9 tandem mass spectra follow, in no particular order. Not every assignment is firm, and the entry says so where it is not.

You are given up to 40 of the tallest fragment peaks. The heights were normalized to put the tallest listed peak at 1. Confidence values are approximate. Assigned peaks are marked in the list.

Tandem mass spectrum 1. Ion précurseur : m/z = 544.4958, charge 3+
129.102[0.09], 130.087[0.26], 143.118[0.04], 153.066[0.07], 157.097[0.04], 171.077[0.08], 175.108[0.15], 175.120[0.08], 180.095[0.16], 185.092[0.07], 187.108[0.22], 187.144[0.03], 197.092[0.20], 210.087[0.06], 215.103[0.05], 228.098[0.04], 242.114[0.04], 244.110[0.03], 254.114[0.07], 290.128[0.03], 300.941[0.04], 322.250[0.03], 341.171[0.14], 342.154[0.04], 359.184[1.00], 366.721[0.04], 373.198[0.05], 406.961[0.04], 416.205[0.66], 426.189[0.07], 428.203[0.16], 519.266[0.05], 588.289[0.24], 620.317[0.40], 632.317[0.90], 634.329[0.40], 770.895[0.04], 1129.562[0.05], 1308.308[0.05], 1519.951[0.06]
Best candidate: unidentified

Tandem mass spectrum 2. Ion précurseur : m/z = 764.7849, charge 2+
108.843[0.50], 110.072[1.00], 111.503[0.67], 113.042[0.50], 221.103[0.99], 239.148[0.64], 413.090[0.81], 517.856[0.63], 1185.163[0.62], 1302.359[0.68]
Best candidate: no confident match

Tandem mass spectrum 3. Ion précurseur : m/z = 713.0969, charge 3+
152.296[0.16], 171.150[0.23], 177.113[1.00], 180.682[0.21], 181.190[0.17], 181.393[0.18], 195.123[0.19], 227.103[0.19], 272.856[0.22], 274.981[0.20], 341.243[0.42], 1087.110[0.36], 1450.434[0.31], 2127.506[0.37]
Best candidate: unknown

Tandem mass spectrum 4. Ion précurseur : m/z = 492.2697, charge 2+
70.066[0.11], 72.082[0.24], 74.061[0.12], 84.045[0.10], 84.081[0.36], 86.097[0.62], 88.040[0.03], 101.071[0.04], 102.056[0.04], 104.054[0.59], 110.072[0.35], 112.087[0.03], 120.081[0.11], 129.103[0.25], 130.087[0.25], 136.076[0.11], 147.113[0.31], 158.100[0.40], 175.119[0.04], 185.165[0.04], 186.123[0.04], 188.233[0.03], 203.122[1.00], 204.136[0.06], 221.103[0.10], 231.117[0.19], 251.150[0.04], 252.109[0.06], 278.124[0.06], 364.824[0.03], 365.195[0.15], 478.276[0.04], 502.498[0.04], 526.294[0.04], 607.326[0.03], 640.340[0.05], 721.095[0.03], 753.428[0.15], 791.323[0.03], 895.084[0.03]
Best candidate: not identified

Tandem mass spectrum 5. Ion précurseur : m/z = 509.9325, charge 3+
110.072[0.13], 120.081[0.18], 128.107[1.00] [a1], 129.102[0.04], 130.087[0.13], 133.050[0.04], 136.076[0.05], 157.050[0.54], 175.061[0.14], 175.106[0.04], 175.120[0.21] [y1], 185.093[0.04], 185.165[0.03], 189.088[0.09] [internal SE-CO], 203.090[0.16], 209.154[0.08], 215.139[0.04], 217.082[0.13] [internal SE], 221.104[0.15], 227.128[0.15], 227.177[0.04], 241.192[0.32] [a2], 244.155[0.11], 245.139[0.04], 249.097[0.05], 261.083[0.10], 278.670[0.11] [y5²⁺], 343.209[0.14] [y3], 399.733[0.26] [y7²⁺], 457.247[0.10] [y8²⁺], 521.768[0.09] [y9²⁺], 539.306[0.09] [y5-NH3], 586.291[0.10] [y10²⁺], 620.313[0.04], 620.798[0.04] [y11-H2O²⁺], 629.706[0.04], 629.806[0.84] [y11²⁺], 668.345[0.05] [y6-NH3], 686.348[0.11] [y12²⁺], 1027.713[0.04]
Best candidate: [Acetyl]-LISEEDLEGRPAR selected as M+1 99%
Mods: acetylation on the N-terminus | Chemical formula: C64H107N19O24 | Calculated mass: 1525.7736 Da | Backbone bonds with an ion: 9 of 12

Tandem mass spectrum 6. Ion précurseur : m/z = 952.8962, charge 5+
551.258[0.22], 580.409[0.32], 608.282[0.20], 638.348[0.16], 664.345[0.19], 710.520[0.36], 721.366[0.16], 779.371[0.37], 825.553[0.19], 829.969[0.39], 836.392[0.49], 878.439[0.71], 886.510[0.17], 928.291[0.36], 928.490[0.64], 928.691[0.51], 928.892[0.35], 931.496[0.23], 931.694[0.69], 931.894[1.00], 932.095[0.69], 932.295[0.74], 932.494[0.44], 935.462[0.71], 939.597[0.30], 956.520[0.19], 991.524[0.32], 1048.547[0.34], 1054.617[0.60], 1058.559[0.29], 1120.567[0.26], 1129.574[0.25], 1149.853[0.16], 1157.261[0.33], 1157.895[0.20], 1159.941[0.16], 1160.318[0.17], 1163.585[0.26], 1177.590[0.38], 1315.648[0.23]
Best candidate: unknown

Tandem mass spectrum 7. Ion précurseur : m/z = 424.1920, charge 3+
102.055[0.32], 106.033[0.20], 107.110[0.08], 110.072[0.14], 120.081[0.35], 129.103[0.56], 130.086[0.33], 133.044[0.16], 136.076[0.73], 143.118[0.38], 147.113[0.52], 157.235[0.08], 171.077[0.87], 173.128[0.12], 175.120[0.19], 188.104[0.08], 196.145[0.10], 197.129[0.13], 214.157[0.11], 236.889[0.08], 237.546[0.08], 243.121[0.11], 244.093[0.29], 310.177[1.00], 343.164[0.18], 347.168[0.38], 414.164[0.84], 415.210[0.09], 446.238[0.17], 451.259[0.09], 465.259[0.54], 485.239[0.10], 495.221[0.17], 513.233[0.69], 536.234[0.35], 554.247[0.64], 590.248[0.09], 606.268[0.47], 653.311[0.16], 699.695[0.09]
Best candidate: no peptide assigned

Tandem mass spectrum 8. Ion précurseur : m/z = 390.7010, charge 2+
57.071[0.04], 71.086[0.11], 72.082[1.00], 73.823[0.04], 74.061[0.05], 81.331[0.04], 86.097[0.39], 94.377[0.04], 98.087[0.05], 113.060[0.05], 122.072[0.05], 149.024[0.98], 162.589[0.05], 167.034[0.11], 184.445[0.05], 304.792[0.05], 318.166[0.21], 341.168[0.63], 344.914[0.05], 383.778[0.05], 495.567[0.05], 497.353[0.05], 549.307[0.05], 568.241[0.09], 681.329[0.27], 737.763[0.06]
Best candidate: unknown

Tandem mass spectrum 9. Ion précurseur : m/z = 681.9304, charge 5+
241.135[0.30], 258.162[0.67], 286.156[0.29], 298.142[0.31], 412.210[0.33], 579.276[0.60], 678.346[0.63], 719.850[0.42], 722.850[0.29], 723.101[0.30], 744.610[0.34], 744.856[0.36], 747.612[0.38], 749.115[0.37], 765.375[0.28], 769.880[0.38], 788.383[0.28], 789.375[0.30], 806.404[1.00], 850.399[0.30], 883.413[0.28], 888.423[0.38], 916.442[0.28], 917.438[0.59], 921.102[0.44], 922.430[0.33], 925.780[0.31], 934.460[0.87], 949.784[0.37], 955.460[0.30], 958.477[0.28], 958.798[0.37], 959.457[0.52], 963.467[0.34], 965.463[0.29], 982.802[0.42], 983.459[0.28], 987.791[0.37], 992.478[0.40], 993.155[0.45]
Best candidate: unidentified

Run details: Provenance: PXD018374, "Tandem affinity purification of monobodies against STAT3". In terms of species, the sample is from Homo sapiens. TAP elution with HCl, SDS-PAGE, 4 gel slices per lane, in-gel trypsin digestion, StageTip desalting, Dionex nanoUPLC C18 coupled to Q Exactive, data-dependent HCD acquisition. Acquisition instrument: Q Exactive.